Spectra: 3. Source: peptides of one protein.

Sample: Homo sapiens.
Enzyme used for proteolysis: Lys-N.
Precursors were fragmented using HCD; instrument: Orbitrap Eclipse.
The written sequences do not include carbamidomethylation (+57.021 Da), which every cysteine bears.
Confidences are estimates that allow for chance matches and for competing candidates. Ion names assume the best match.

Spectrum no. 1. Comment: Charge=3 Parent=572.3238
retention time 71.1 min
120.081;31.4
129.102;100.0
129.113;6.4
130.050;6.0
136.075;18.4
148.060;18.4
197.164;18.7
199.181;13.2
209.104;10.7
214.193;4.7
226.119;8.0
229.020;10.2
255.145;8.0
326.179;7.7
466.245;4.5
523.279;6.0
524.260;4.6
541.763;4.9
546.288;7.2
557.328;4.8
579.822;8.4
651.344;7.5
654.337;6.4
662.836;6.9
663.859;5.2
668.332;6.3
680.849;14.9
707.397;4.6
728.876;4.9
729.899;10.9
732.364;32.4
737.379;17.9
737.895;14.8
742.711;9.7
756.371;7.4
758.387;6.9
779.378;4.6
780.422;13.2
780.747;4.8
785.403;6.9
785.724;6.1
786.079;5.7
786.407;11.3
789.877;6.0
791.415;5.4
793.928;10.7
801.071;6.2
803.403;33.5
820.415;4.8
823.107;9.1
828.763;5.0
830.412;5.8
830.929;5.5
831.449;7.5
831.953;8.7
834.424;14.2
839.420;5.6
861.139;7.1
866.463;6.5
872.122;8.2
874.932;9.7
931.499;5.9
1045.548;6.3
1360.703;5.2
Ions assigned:
ion	m/z
imm. R	129.113
y1-H2O	130.050
y1	148.060
a2	214.193
y7^2+	466.245
y8^2+	523.279
y4	546.288
b5	557.328
y9^2+	579.822
y11^2+	680.849
y12-NH3^2+	728.876
y5	732.364
y12^2+	737.379
y6-H2O	785.403
y13^2+	793.928
y6	803.403
y7	931.499
y8	1045.548
y11	1360.703
Sequence: KLISDINKAWERLE, strong, 90%

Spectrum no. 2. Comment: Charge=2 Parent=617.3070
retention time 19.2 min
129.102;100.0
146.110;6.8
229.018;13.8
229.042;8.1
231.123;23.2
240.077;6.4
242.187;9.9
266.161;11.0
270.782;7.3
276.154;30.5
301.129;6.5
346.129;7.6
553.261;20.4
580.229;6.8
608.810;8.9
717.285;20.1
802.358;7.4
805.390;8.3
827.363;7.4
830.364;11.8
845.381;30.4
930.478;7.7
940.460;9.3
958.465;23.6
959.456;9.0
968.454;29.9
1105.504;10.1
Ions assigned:
ion	m/z
int(IK)	242.187
b2	266.161
y2	276.154
int(HY)	301.129
y9^2+	553.261
y7	805.390
b7-H2O	827.363
b7	845.381
b8-H2O	940.460
b8	958.465
y8	968.454
y9	1105.504
Sequence: KHYASEEIKE, very strong, 99%

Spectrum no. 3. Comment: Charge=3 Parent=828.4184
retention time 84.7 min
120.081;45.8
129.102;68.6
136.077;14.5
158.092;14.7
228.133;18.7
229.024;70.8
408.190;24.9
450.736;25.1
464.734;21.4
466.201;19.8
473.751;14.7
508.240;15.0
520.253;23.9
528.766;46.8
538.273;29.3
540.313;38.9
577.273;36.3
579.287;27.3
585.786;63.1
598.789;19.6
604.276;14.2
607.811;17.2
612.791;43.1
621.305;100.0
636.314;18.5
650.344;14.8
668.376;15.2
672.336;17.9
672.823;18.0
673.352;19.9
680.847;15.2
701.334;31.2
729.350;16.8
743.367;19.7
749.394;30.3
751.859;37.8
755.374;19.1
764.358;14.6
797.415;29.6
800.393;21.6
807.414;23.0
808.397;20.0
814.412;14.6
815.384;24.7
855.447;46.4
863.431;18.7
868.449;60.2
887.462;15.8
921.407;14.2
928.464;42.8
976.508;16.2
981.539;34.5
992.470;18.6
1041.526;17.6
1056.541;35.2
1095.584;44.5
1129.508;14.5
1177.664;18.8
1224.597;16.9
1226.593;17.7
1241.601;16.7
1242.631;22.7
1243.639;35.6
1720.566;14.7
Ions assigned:
ion	m/z
imm. F	120.081
imm. Y	136.077
int(NL)	228.133
b7^2+	408.190
b8^2+	464.734
int(AEQH)	466.201
b5-H2O	520.253
b9^2+	528.766
b5	538.273
y5	540.313
b10-NH3^2+	577.273
b10^2+	585.786
b11-NH3^2+	612.791
b11^2+	621.305
y6	668.376
b6	701.334
b13^2+	751.859
y7	797.415
b14^2+	808.397
b7	815.384
y8	868.449
b8	928.464
y9	981.539
b9	1056.541
y10	1095.584
b11-NH3	1224.597
b11	1241.601
y11	1242.631
Sequence: KSNAHYNLQNAFNLAEQHLGLT, very strong, 99%

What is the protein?
Spectrin beta chain, non-erythrocytic 1 (SPTBN1, Q01082).